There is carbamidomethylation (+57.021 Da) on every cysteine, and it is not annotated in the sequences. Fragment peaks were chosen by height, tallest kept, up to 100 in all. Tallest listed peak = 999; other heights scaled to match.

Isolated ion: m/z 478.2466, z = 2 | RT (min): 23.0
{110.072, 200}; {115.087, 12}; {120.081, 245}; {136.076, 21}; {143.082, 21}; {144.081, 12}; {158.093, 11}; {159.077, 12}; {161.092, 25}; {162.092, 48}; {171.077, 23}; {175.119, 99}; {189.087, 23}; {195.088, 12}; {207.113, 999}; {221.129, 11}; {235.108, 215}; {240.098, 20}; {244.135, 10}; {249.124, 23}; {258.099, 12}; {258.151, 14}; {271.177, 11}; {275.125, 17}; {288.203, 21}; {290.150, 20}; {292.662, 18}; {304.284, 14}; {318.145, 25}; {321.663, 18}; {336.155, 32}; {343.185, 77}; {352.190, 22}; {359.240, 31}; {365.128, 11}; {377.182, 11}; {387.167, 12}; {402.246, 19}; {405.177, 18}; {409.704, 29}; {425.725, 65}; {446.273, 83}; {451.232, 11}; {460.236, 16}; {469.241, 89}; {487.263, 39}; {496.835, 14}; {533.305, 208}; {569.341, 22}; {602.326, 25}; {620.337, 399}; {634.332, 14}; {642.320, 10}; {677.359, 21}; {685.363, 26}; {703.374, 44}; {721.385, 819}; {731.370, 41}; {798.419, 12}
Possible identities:
* SFTSSSALR (99%)
Molecular formula: C40H66N12O15 | Calculated monoisotopic mass: 954.4771 Da | Error: +1.7 ppm | Backbone bonds with an ion: 7 of 8 | Source protein: Zinc finger protein 670 (ZNF670, Q9BS34) | Protein's organism: Homo sapiens | Precursor neutral mass: 954.479 Da | Order not shown by the fragments: S1-F2
Assigned peaks:
ion	m/z
a2	207.113
y7	721.385
y6	620.337
immonium F	120.081
b2	235.108
y5	533.305
y1	175.119
precursor-H2O 2+	469.241
y4	446.273
y8-H2O 2+	425.725
y7-H2O	703.374
b3	336.155
y3	359.240
b3-H2O	318.145
internal TS-CO	161.092
y6-H2O	602.326
internal TS	189.087
internal TS-H2O	171.077
internal FT	249.124
y7-H2O 2+	352.190
y2	288.203
b4-H2O	405.177
y5-H2O 2+	258.151
internal SA	159.077
internal FT-CO	221.129
y1-NH3	158.093
y2-NH3	271.177

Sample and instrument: Species of origin: Homo sapiens. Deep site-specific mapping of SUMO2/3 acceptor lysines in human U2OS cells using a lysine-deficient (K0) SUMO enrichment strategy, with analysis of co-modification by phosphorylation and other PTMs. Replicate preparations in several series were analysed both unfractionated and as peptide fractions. Sample details: strain: U2OS; material: cells; method: Q Exactive HF; fraction: F4. Enzyme: trypsin. Fragment ions were generated by HCD.